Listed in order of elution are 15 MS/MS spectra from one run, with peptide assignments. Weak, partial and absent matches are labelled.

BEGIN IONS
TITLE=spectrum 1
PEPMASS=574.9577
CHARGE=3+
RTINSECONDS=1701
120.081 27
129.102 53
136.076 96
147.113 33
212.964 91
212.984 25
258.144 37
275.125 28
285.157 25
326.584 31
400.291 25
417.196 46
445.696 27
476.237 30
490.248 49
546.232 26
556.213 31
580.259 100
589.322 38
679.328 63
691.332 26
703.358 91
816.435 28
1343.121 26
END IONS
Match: HHAAYVNNLNVAE[Methyl]EK - highly likely
Chemical formula: C75H115N23O24 | Residues whose order the peaks leave open: A12-E14
Peak assignments: b5 580.259; Imm-Y 136.076; y6 703.358; b6 679.328; y1-H2O 129.102; y4 490.248; b4 417.196; y5 589.322; y2-H2O 258.144; y1 147.113; y7 816.435; b2 275.125; b8-NH3^2 445.696

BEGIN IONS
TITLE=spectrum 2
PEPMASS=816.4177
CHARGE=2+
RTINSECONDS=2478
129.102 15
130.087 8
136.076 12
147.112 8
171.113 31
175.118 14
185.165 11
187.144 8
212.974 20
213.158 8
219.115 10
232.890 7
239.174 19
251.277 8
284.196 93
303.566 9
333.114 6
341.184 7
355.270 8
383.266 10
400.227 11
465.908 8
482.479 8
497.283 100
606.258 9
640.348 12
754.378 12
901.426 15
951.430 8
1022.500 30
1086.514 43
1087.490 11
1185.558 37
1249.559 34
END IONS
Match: VALVYGQM[Oxidation]NE[Methyl]PPGAR - highly likely
Chemical formula: C71H114N20O22S | Residues whose order the peaks leave open: V1-A2, G6-Q7, P12-A14
Peak assignments: y5 497.283; b3 284.196; y10 1086.514; y11-CH4SO 1185.558; y11 1249.559; b2 171.113; y10-CH4SO 1022.500; y8 901.426; y1 175.118; Imm-Y 136.076; y6 640.348; y7 754.378; y4 400.227; int. LV-CO 185.165; b4 383.266; a4 355.270; int. LV 213.158

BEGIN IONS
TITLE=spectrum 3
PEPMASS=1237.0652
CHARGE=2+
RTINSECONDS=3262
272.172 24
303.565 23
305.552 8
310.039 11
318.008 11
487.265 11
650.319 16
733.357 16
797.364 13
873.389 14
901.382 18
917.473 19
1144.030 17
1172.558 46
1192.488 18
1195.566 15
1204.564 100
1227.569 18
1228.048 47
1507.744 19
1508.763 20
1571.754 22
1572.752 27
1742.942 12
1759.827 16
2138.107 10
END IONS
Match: SVGQYDNHGSFGELALM[Oxidation]YNTPR selected as M+1 - highly likely
Chemical formula: C107H158N30O36S | Residues whose order the peaks leave open: S1-H8, G9-F11, G12-L16, N19-T20, P21-R22
Peak assignments: precursor-CH4SO^2 1204.564; precursor-NH3^2 1228.048; y14 13C 1572.752; y2 272.172; y14 1571.754; b11 1192.488; precursor-H2O^2 1227.569; b8 901.382; y5 650.319; a8 873.389; y6 797.364; y4 487.265

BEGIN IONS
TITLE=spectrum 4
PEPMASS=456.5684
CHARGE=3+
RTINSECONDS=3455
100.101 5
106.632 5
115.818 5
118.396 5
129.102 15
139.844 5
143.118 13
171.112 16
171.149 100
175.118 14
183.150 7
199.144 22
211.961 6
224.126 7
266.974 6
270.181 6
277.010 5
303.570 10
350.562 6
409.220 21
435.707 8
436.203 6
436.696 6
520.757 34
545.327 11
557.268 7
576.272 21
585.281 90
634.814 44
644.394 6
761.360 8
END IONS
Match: VVEGLPINDFSR plus a sodium ion in place of a proton (+21.982 Da), site not determined - highly likely
Peak assignments: a2 171.149; y10^2 585.281; y11^2 634.814; y9^2 520.757; b2 199.144; y3 409.220; y10-H2O^2 576.272; int. GL 171.112; y1 175.118; int. GL-CO 143.118; y7^2 435.707

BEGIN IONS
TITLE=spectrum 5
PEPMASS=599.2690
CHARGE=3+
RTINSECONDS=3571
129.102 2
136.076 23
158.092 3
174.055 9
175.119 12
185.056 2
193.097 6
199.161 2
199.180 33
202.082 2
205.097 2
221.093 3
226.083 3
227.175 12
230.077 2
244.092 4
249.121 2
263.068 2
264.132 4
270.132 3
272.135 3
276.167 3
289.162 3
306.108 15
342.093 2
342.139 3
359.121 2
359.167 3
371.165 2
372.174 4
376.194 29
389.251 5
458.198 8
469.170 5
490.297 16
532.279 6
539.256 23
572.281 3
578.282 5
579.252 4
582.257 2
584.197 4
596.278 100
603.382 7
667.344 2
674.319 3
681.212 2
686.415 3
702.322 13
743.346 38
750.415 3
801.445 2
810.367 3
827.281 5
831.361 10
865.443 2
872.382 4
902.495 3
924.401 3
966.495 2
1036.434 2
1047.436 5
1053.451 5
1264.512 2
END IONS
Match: LISW[Dioxidation]YDNEFGYSNR - highly likely
Chemical formula: C81H110N20O27 | Residues whose order the peaks leave open: S3-W4, Y5-D6
Peak assignments: y5 596.278; y6 743.346; a2 199.180; y3 376.194; Imm-Y 136.076; y4 539.256; int. SW[Dioxidation] 306.108; b2 227.175; y1 175.119; int. GY-CO 193.097; b4 532.279; b8 1053.451; int. SW[Dioxidation]Y 469.170; y5-NH3 579.252; int. NE 244.092; y7 872.382; int. SW[Dioxidation]YD 584.197; y6^2 372.174; y2-NH3 272.135; b7 924.401; b6 810.367; y2 289.162; int. GY 221.093; int. NE-H2O 226.083; y4^2 270.132; y1-NH3 158.092; y3-NH3 359.167; int. SN 202.082; int. ISW[Dioxidation]Y 582.257; int. DNE 359.121; int. DN 230.077; int. FG 205.097; b8-NH3 1036.434; y10 1264.512

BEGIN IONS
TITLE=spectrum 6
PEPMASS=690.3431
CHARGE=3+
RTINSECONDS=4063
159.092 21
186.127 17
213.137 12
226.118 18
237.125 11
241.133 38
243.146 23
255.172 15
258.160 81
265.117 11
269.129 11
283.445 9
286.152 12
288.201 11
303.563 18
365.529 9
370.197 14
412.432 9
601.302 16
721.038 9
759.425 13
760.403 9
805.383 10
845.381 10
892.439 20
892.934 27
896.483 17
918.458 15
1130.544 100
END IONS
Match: WVTYFNKPDIDAW[Oxidation]ELR - less likely
Peak assignments: y9 1130.544; a2 258.160; y14^2 13C 892.934; int. NK 243.146; Imm-W 159.092; y14^2 892.439; y4-H2O 601.302; y7 918.458; b2 286.152; y2 288.201; int. TY 265.117; y6 805.383

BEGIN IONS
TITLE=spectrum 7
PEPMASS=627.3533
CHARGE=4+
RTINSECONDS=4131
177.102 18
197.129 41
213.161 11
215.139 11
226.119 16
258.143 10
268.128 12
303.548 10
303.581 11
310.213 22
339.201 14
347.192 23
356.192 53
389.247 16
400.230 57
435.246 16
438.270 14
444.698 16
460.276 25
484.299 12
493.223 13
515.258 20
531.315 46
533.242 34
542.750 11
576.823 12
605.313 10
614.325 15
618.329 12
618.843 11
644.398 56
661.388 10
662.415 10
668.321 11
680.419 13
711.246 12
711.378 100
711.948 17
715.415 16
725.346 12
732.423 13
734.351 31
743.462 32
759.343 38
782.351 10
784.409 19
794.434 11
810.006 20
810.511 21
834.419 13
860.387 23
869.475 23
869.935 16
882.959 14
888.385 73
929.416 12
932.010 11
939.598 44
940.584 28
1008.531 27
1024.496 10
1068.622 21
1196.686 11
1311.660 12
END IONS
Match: AW[Trp->Kynurenin]RDPEEPVLLKEPVVLALAEK - highly likely
Chemical formula: C115H188N28O34 | Residues whose order the peaks leave open: A1-D4, P5-E6, L10-K12, P14-V15, A20-K22
Peak assignments: b12-NH3^2 711.378; b7 888.385; y6 644.398; y5 531.315; y9 939.598; int. PV 197.129; b6 759.343; b4 533.242; y7 743.462; y4 460.276; y3 347.192; a7 860.387; int. PVL 310.213; y15^2 13C 810.511; y10 1068.622; y15^2 810.006; b13^2 784.409; y13^2 711.948; b7^2 444.698; b8^2 493.223; int. VL 213.161; b16^2 932.010; b9^2 542.750; y2-H2O 258.143

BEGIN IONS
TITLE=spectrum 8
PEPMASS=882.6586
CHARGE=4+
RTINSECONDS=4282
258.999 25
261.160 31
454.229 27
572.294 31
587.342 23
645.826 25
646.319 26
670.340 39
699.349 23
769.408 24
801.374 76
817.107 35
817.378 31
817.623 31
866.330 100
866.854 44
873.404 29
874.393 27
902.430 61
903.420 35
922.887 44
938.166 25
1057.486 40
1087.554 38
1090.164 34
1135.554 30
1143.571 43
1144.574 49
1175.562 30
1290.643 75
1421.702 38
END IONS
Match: LFPAGLDQTDMHGDSEYNIMFGPDIC[Propionamide]GPGTKK selected as M+2 - about even
Peak assignments: y12 1290.643; y11 13C 1144.574; y11 1143.571; y13 1421.702; y11^2 572.294; b2 261.160; int. PAGLD 454.229; y12^2 645.826; y6 587.342

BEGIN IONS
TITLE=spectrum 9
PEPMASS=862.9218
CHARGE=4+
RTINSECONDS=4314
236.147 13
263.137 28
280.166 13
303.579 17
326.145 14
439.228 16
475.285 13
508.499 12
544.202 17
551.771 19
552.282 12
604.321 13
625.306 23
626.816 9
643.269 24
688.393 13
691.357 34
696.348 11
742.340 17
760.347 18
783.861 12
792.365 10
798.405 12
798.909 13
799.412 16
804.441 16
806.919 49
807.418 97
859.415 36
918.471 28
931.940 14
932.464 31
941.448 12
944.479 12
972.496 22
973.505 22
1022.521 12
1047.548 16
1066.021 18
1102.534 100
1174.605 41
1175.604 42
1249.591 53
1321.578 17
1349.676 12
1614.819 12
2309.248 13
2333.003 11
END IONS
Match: YVGGSNDKGLGM[Oxidation]GMTVPISFAVFPSDDGDLQKK selected as M+2 - less likely or YVGGSNDKGLGMGM[Oxidation]TVPISFAVFPSDDGDLQKK selected as M+2 - less likely
Peak assignments, assuming the first: y10 1102.534; y11 1249.591; y17^2 932.464; b2 263.137; y11^2 625.306; y18-NH3^2 973.505; y10^2 551.771; b19-H2O^2 931.940; y6 688.393; b16-NH3^2 783.861; b16^2 792.365

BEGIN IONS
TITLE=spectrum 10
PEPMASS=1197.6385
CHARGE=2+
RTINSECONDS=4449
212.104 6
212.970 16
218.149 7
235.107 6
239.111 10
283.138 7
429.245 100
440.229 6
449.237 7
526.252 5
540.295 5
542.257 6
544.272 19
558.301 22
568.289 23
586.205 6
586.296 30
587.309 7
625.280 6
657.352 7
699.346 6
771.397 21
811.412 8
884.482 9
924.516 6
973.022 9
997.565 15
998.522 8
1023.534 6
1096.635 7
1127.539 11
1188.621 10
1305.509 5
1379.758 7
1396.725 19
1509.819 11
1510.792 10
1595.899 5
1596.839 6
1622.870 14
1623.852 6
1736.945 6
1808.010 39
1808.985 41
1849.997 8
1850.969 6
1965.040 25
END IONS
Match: YALTHPDTVEGLVLINIDPNAK selected as M+1 - almost certain
Chemical formula: C108H173N27O34 | Residues whose order the peaks leave open: Y1-A2, P6-D7, T8-E10, G11-L12, P19-N20, A21-K22
Peak assignments: y4 429.245; b5 586.296; b18 1965.040; b5-H2O 568.289; a5 558.301; y7 771.397; b13 1396.725; y5 544.272; y9 997.565; b15 1622.870; b10 1127.539; precursor-NH3^2 1188.621; int. TH 239.111; y18^2 973.022; y8 884.482; b17 1849.997; int. PNA 283.138; y2 218.149; y10 1096.635; y6 657.352; b4 449.237; b2 235.107; y19^2 1023.534; b16 1736.945; int. PN 212.104; y15 1595.899; y5-H2O 526.252

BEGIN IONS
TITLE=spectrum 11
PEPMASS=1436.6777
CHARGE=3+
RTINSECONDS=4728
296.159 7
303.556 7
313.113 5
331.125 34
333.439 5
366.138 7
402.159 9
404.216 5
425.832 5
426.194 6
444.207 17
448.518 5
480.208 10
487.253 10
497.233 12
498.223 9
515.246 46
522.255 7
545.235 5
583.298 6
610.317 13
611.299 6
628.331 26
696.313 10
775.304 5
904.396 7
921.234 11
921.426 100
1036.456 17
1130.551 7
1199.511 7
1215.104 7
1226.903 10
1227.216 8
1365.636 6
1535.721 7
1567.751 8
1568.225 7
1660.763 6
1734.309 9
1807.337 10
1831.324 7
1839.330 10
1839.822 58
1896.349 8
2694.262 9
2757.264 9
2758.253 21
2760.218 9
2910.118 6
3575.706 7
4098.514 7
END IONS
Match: SDQIALPDFNAGAM[Oxidation]EN[Deamidated]WGLVTYRENALLYDPQSSSSSNK selected as M+2 - less likely or SDQIALPDFNAGAM[Oxidation]ENWGLVTYRENALLYDPQSSSSSNK selected as M+3 - less likely or SDQIALPDFNAGAM[Oxidation]ENWGLVTYREN[Deamidated]ALLYDPQSSSSSNK selected as M+2 - less likely or SDQIALPDFN[Deamidated]AGAM[Oxidation]ENWGLVTYRENALLYDPQSSSSSNK selected as M+2 - less likely
Peak assignments, assuming the first: y9 921.426; y33^2 1839.822; b5 515.246; b3 331.125; b6 628.331; y10 1036.456; b4 444.207; b6-H2O 610.317; b5-H2O 497.233; y7 696.313; a5 487.253; b5-NH3 498.223; y28^2 1567.751; y34^2 1896.349; y9-NH3 904.396; y33-NH3^2 1831.324; y11 1199.511; y5 522.255; y28-CH4SO^2 1535.721; y22^2 1215.104; b4-H2O 426.194; b6-NH3 611.299; y24^2 1365.636; int. PDFNA 545.235; b3-H2O 313.113

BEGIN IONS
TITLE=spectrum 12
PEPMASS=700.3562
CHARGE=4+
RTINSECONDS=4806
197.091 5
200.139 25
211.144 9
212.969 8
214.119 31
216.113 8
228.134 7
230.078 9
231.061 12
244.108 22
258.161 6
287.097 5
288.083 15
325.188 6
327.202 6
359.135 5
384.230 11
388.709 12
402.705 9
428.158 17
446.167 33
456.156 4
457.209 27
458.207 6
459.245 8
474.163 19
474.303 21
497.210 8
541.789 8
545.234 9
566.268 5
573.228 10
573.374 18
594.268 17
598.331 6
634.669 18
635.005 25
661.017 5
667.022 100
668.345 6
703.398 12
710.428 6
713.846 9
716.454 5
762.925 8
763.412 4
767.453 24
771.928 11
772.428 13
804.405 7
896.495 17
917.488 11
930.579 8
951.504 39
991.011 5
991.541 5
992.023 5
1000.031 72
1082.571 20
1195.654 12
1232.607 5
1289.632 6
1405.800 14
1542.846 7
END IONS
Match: N[Deamidated]DGWVNLPPFDHPLIWEGHVSLVR - highly likely
Chemical formula: C131H188N34O35 | Residues whose order the peaks leave open: N1-D2, N6-L7, P9-D11, P13-L14, S21-R24
Peak assignments: y17^3 667.022; y17^2 1000.031; y16^2 951.504; a4 446.167; int. VN 214.119; int. PPFD 457.209; y16^3 13C 635.005; int. NL-CO 200.139; y7 767.453; int. GW 244.108; y4 474.303; y9 1082.571; b4 474.163; y16^3 634.669; y5 573.374; y8 896.495; int. PPFDH 594.268; b3 288.083; y12 1405.800; y13^2 13C 772.428; y10 1195.654; y12^2 703.398; b2 231.061; y7^2 384.230; y13^2 771.928; b5 573.228; a5 545.234; int. LP 211.144; y13-H2O^2 762.925; int. GW-CO 216.113; int. PFDH 497.210; y9^2 541.789; int. NL 228.134; y13 1542.846; y10^2 598.331; y6 710.428; int. VNL 327.202; int. NLP 325.188; int. DGW 359.135; y17-H2O^2 991.011; y13-NH3^2 763.412; b4-H2O 456.156

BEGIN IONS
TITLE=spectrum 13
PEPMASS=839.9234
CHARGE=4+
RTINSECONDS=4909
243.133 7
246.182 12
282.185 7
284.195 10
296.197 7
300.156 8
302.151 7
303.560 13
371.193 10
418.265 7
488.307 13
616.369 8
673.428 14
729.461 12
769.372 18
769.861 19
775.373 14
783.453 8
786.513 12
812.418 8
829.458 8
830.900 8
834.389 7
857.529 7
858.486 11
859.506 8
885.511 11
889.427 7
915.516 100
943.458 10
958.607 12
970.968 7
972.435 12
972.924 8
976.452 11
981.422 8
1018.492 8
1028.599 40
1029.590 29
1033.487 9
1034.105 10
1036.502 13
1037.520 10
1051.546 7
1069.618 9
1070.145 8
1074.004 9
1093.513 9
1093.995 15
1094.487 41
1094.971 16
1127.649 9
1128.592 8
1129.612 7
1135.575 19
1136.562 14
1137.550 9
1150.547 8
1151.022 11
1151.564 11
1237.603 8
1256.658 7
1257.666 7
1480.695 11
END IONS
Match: VLAAQETHEGVTEDGIEDGFEVLGEIQEIVK selected as M+2 - highly likely
Chemical formula: C146H232N36O54 | Residues whose order the peaks leave open: V1-A3, A4-G10, T12-D14, I16-G19, F20-E21, E28-I29, V30-K31
Peak assignments: y8 915.516; y9 1028.599; b11 1135.575; b15^2 769.372; y4 488.307; b10 1036.502; y6 729.461; y2 246.182; y21-NH3^2 1151.564; b19^2 976.452; y7 858.486; b14 1480.695; int. EIQ 371.193; b3 284.195; y10 1127.649; y5 616.369; b10-H2O 1018.492; int. GIE 300.156

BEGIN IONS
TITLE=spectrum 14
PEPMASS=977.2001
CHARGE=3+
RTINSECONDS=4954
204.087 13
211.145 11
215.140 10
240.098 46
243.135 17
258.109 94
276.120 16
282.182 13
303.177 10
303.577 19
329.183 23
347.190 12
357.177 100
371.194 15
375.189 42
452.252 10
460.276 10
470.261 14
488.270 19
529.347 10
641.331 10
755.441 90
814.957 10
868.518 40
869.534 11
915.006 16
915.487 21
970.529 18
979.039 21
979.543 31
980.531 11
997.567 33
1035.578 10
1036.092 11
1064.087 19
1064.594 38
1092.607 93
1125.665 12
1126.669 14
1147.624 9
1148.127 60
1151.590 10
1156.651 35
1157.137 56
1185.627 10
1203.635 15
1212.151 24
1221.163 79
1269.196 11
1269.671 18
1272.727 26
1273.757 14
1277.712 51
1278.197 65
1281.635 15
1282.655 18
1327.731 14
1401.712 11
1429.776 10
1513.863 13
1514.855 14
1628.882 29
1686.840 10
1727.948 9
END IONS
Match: STSVIEQGGIQTVDQLFKELPELLQR selected as M+1 - almost certain
Chemical formula: C129H214N34O43 | Residues whose order the peaks leave open: S1-S3, Q15-L16, P21-E22, Q25-R26
Peak assignments: b4-H2O 357.177; b3-H2O 258.109; y19^2 1092.607; y6 755.441; y21^2 1221.163; y20-NH3^2 1148.127; y22^2 1277.712; b4 375.189; y7 868.518; y18^2 13C 1064.594; y20^2 1156.651; y8 997.567; y8-H2O 979.543; y13 1628.882; y10 1272.727; y21-H2O^2 1212.151; int. QTV 329.183; y16^2 979.039; b5 488.270; y18^2 1064.087; b13-H2O 1282.655; y16-NH3^2 970.529; int. IE 243.135; b3 276.120; y15^2 915.006; int. IEQ 371.194; y12 13C 1514.855; y9 13C 1126.669; b5-H2O 470.261; y12 1513.863; y9 1125.665; a4 347.190; int. LP 211.145; y8-NH3 980.531; y22-NH3^2 1269.196; y4 529.347; int. IE-CO 215.140; y13^2 814.957; y17^2 1035.578; y2 303.177; a5 460.276; y14 1727.948; y20-H2O^2 1147.624

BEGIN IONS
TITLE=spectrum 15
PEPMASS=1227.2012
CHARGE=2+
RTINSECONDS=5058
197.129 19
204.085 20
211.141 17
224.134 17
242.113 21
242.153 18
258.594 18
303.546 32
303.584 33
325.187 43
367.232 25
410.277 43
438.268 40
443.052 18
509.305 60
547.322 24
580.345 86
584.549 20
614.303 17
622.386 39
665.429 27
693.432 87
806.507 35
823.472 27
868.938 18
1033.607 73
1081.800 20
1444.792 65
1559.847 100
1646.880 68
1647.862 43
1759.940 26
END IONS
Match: QPVVVVAIVGLYRTGKSYLM[Oxidation]N[Deamidated]K selected as M+1 - less likely or QPVVVVAIVGLYRTGKSYLM[Oxidation]NK selected as M+2 - less likely
Peak assignments, assuming the first: b7 693.432; y14 1646.880; b3 325.187; b6 622.386; b8 806.507; y15 1759.940

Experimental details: The material is from Bos taurus. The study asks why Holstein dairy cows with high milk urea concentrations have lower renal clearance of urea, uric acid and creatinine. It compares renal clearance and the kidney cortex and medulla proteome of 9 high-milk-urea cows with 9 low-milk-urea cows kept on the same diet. Experimental condition: strain: German Holstein; material: kidney cortex and medulla; medium: total mixed ration, 15% crude protein. enzyme=trypsin. The experiment used Q Exactive HF as its mass spectrometer.